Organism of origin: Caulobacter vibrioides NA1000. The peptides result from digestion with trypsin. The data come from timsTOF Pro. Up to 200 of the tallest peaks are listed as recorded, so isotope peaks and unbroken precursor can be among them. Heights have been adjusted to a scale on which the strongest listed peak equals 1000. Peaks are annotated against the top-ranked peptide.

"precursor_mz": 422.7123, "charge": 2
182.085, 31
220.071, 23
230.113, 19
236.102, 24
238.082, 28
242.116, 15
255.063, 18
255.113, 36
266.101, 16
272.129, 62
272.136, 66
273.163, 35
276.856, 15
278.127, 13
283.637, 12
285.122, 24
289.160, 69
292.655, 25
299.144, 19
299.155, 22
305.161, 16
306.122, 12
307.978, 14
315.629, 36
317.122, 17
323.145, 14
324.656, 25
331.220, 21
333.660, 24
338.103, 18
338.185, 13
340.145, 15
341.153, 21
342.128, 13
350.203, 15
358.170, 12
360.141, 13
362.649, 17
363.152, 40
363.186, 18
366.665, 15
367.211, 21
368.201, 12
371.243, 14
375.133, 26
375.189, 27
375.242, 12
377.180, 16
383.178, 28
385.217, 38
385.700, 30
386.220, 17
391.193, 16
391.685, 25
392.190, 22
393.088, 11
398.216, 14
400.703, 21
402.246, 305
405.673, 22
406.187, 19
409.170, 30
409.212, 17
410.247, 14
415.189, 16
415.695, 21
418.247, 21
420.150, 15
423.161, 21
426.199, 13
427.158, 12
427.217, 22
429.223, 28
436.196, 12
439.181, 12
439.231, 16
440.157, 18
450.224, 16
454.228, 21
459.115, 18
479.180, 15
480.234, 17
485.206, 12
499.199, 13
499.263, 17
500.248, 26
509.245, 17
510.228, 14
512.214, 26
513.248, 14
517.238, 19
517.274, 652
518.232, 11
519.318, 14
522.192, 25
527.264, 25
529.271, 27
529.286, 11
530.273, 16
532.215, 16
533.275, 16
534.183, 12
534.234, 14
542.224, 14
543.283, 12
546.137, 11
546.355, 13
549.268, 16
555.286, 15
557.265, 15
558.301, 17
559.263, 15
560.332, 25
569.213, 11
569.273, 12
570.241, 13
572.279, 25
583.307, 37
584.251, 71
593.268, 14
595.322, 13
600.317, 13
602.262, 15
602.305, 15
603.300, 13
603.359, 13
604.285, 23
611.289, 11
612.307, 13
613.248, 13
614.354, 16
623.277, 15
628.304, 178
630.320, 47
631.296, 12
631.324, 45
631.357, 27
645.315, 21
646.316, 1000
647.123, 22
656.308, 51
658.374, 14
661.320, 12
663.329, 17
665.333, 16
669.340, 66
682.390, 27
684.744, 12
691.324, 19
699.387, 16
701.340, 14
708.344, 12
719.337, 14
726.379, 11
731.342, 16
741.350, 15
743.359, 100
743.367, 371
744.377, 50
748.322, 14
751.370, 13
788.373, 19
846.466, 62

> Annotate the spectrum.
272.136 y2-NH3 | 289.160 y2 | 342.128 int PED | 363.186 y6-H2O++ | 385.217 y3-NH3 | 386.220 y3-NH3 M+1 | 402.246 y3 | 499.263 y4-H2O | 500.248 y4-NH3 | 517.274 y4 | 628.304 y5-H2O | 646.316 y5 | 743.367 y6

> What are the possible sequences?
TPEDLNR
Confidence: very high, 99%
Close rivals: -

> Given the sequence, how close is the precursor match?
Using the theoretical m/z of 422.7116, one obtains an error of +1.7 ppm.

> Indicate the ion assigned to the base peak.
The signal at m/z 646.316 corresponds to y5, namely the last 5 residues (EDLNR), charge 1+.

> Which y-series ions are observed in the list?
y2, y3, y4, y5 and y6.